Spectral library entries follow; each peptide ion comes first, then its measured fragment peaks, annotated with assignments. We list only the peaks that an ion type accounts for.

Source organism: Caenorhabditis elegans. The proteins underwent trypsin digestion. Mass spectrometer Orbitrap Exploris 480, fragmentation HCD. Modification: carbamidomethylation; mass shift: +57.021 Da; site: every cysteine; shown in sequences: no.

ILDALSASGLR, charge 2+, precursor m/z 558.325
889.471   100 "y9"
199.179   68 "a2"
590.323   56 "y6"
703.409   30 "y7"
227.175   29 "b2"
342.203   27 "b3"
774.444   27 "y8"
175.118   20 "y1"
413.239   14 "b4"
300.156   14 "internal LDA"
503.291   11 "y5"
Confidence: secure

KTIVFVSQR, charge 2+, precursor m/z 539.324
949.541   100 "y8"
848.495   96 "y7"
735.410   92 "y6"
636.343   86 "y5"
187.143   30 "internal TI-CO"
489.276   23 "y4"
175.118   18 "y1"
215.138   18 "internal TI"
230.152   15 "b2"
931.532   15 "y8-H2O"
530.319   14 "precursor-H2O(2+)"
390.207   14 "y3"
212.138   11 "b2-H2O"
120.080   11 "F immonium"
343.232   10 "b3"
442.301   10 "b4"
Confidence: secure

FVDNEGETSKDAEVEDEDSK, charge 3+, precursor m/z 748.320
120.080   100 "F immonium"
219.148   83 "a2"
998.905   71 "y18(2+)"
234.144   38 "y2"
247.144   23 "b2"
990.391   21 "y18-NH3(2+)"
1136.476   17 "y10"
819.855   17 "y15(2+)"
989.892   15 "y18-H2O(2+)"
722.282   15 "y6"
129.102   12 "y1-H2O"
1021.429   10 "y9"
941.383   10 "y17(2+)"
1048.435   9 "y19(2+)"
884.374   8 "y16(2+)"
478.208   8 "y4"
Confidence: secure